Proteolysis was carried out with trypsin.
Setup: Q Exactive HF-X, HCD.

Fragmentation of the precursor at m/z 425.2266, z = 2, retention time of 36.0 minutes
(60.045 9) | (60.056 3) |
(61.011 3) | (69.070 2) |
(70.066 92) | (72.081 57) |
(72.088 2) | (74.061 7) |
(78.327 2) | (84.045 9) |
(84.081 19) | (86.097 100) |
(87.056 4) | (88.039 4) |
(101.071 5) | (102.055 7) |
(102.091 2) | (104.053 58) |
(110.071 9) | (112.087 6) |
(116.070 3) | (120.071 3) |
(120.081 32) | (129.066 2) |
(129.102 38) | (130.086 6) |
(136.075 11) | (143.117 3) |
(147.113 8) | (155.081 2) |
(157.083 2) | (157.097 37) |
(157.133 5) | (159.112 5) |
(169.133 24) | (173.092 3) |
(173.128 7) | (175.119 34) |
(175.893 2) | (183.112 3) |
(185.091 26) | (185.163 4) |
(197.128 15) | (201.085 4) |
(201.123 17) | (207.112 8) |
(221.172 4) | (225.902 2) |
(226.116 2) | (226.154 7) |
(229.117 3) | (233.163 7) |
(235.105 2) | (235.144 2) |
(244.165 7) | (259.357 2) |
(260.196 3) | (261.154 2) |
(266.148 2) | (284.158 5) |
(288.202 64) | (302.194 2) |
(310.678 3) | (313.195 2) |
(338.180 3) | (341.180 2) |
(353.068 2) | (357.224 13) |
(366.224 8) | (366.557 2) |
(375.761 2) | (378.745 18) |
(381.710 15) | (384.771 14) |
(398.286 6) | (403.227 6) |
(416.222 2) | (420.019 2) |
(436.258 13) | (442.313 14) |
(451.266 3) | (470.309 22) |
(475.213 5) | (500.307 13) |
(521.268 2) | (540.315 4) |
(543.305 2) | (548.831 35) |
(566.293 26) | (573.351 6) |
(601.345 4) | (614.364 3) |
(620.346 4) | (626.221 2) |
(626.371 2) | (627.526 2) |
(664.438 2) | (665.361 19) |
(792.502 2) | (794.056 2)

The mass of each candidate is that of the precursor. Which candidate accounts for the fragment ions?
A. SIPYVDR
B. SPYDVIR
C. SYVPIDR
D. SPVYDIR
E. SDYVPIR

D.

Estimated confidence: very high, 99%
Annotated peaks: 86.10 is immonium L/I, 70.07 is immonium P, 288.20 is y2+, 72.08 is immonium V, 157.10 is a2+, 175.12 is y1+, 566.29 is y4+, 185.09 is b2+, 169.13 is PV-CO internal, 665.36 is y5+, 201.12 is DI-CO internal, 381.71 is y6++, 197.13 is PV internal, 136.08 is immonium Y, 60.05 is a1+, 112.09 is immonium R-NH3, 403.23 is y3+, 284.16 is b3+, 88.04 is immonium D, 229.12 is DI internal, 416.22 is precursor-H2O++, 266.15 is b3-H2O+